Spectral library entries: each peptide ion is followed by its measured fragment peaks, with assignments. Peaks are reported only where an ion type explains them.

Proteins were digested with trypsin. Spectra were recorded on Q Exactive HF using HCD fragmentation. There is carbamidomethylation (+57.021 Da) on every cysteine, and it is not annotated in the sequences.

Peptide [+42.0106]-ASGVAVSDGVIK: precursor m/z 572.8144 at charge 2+
129.10 39 y1-H2O
130.08 15 y1-NH3
147.11 29 y1
201.09 15 b2
240.10 100 b3-H2O
258.11 85 b3
260.20 29 y2
329.18 23 a4
357.18 43 b4
416.29 26 y4
428.21 23 b5
618.34 32 y6
717.41 28 y7
788.45 64 y8
Reliability: 0.99